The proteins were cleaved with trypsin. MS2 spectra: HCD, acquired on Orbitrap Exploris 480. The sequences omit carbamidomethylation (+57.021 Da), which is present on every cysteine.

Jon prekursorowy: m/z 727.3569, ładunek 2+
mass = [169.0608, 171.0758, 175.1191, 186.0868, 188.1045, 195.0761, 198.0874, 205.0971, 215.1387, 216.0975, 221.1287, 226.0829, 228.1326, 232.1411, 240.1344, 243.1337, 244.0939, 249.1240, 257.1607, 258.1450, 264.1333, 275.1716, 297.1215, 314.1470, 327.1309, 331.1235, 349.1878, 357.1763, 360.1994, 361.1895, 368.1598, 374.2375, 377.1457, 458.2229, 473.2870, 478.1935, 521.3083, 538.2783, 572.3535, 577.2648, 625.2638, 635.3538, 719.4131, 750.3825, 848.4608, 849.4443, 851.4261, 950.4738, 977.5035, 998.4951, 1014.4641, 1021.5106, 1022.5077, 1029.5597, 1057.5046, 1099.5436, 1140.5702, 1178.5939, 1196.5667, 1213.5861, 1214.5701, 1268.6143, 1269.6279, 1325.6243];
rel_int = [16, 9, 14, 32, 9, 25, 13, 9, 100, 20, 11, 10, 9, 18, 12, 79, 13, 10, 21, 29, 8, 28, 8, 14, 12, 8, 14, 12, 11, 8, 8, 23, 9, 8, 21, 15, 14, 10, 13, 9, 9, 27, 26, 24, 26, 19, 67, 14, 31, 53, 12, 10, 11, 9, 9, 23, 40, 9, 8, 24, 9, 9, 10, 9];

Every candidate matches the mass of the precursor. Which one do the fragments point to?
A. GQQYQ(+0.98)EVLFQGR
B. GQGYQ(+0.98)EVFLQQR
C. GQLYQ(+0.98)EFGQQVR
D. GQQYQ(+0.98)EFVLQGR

D fits best. Matched ions (b and y): 10 for A, 3 for B, 3 for C and 12 for D.

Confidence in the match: 0.98
Ions assigned: 175.1191 [y1 +R], 232.1411 [y2 +G], 360.1994 [y3 +Q], 473.2870 [y4 +L], 572.3535 [y5 +V], 719.4131 [y6 +F], 848.4608 [y7 +E], 977.5035 [y8 +Q(+0.98)], 1140.5702 [y9 +Y], 1268.6143 [y10 +Q], 186.0868 [b2 +GQ], 314.1470 [b3 +Q], 169.0608 [b2-NH3], 297.1215 [b3-NH3], 1269.6279 [y10 M+1]